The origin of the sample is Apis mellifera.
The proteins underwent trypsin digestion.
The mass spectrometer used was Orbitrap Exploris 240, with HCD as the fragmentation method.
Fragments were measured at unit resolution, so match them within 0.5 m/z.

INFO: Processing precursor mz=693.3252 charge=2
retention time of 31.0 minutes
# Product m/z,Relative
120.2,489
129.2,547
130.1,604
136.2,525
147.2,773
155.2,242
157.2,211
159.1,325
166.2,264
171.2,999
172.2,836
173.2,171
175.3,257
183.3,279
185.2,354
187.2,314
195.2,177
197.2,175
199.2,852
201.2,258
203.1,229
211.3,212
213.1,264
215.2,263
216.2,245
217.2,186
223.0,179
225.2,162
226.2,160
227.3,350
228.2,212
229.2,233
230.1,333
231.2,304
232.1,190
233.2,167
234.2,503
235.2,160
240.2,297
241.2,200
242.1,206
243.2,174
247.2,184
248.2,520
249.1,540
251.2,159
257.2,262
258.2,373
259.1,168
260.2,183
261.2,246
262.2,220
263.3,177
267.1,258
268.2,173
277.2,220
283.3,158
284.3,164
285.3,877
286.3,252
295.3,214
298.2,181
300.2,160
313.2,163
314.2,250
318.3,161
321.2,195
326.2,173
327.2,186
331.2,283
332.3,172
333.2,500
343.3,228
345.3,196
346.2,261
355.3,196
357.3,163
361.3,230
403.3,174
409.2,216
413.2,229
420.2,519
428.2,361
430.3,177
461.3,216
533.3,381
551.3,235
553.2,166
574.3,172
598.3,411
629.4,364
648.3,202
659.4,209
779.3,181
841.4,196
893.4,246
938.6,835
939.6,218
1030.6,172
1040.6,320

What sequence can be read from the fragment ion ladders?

Precursor (2+) at m/z 693.3252: neutral mass 1384.636 Da.

We read the y series from the C-terminus, starting from water plus a proton (19.018):
y1 147.2: +128.2 = K/Q
y2 234.2: +87.0 = S
y(n) 420.2: +186.0 = a gap that could be W, or A + D, or E + G, or S + V
y(n) 533.3: +113.1 = L/I
y(n) 648.3: +115.0 = D
y(n) 779.3: +131.0 = M
y(n) 893.4: +114.1 = N
y(n) 1040.6: +147.2 = F
The last y ion falls 345.0 short of MH+, which corresponds to an unresolved gap

b series, N-terminal residue first, counted from a proton (1.007):
b2 199.2: +198.2 = a gap that could be P + T, or V + V
b3 346.2: +147.0 = tentatively F, or M(+15.99)

Combined: [198.2][147.0]FNMDL[186.0]S(K/Q). These steps give only the mass of each gap. Read L as L or I.

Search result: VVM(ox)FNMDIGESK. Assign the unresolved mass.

Gap 198.2 -> VV (198.137)
Gap 147.0 -> M(ox) (147.035)
Gap 186.0 -> GE (186.064)
Its calculated mass is 1384.637 Da, and the precursor gives 1384.636.

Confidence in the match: 0.99
Fragment assignments: [(120.2, "F immonium"), (129.2, "y1-H2O"), (147.2, "y1"), (171.2, "a2"), (199.2, "b2"), (234.2, "y2"), (318.3, "a3"), (346.2, "b3"), (420.2, "y4"), (533.3, "y5"), (648.3, "y6"), (779.3, "y7"), (893.4, "y8"), (1040.6, "y9")]